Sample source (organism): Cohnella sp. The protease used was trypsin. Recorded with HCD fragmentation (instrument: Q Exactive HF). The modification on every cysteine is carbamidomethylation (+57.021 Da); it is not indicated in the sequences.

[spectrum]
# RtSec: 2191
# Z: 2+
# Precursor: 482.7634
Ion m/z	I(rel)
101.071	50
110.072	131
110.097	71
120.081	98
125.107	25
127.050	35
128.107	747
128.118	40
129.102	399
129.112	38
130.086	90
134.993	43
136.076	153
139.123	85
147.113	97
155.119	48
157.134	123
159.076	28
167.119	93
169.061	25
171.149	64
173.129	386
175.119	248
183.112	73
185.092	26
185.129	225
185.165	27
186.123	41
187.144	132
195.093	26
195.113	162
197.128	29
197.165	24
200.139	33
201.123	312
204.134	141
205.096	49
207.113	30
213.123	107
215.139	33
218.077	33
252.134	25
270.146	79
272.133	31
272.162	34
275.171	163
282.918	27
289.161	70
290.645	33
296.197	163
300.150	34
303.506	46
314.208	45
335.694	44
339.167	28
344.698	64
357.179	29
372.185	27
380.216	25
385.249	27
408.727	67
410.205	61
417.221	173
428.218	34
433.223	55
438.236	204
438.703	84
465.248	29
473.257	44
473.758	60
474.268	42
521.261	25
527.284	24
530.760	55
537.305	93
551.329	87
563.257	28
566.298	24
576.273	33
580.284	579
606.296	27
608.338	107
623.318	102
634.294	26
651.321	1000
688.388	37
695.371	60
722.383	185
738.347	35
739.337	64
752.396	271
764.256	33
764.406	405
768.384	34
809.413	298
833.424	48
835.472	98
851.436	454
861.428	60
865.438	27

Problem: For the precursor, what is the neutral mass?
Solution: Multiplying (m/z − 1.00728) by 2 gives a neutral mass of 963.512 Da.

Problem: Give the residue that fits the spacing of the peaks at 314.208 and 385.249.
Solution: Measured gap 71.041 versus residue mass 71.037: a match to alanine (A).

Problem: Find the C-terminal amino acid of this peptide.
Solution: That is arginine (R).

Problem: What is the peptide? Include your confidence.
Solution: LSIAYQNR (confident, 99%)

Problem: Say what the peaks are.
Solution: 175.119: y(1) +R; 289.161: y(2) +N; 417.221: y(3) +Q; 580.284: y(4) +Y; 290.645: y(4)++; 651.321: y(5) +A; 764.406: y(6) +I; 851.436: y(7) +S; 201.123: b(2) +LS; 314.208: b(3) +I; 385.249: b(4) +A; 272.133: y(2)-NH3; 563.257: y(4)-NH3; 634.294: y(5)-NH3; 833.424: y(7)-H2O; 183.112: b(2)-H2O; 296.197: b(3)-H2O; 173.129: a(2); 473.758: p-H2O++; 157.134: int IA-CO; 185.129: int IA; 272.162: int SIA; 101.071: Imm-Q; 129.112: Imm-R; 136.076: Imm-Y

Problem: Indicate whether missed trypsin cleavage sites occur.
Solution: The peptide contains none.